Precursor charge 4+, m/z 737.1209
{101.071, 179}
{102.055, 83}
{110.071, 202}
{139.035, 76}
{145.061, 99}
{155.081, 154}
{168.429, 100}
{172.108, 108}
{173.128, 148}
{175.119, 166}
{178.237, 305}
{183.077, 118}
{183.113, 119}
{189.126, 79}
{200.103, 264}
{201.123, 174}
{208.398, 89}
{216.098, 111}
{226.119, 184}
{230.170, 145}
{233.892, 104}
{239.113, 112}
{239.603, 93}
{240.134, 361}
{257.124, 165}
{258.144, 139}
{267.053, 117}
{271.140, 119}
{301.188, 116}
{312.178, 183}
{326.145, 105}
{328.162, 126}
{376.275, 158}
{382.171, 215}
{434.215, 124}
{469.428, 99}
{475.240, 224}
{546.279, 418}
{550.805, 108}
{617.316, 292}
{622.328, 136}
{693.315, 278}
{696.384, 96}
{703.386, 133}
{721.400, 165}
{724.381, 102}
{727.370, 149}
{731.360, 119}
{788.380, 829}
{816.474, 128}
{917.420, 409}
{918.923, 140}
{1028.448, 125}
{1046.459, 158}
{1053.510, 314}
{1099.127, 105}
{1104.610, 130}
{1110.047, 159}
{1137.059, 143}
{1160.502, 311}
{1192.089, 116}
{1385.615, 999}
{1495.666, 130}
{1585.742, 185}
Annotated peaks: 101.071 immonium Q; 102.055 immonium E; 110.071 immonium H; 145.061 internal SG; 172.108 internal AQ-CO; 173.128 a2; 175.119 y1; 183.113 b2-H2O; 200.103 internal AQ; 201.123 b2; 216.098 internal SGA; 226.119 internal PQ; 239.113 internal HT; 240.134 b3-H2O; 257.124 internal GAQ; 258.144 b3; 271.140 internal AQA; 312.178 y2; 328.162 internal QAQ; 475.240 y3; 546.279 y4; 617.316 y5; 693.315 y12 2+; 727.370 b8; 731.360 y6; 788.380 y7; 917.420 y8; 918.923 y16 2+; 1028.448 y9-H2O; 1046.459 y9; 1053.510 y19 2+; 1110.047 y20 2+; 1137.059 y21-NH3 2+; 1160.502 y10; 1192.089 b24-NH3 2+; 1385.615 y12; 1585.742 y14
Best hit: LSGAQAQALGLVNHTVPQNEEGNAAYHR, 99%
Modifications: none; Precursor mass error: +0.2 ppm; Protein: Enoyl-CoA hydratase domain containing 2 (ECHDC2, A0ABI7ZC36); Order not fixed by the main ion series: L1-S2, A4-A8, G10-V12, N13-H14, T15-V16, P17-Q18

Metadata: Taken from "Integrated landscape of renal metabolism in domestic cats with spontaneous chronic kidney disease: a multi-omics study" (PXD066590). Material from Felis catus was analysed. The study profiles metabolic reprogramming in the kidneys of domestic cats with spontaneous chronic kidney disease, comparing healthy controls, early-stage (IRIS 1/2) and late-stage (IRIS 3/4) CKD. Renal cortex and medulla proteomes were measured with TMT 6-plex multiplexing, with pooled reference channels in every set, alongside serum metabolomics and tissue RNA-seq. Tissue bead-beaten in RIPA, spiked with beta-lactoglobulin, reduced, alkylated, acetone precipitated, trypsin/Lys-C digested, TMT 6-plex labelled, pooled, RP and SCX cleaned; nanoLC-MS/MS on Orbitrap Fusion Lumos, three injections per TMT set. Experimental condition: material: kidney medulla. For digestion, trypsin was used. Instrument of acquisition: Orbitrap Fusion Lumos.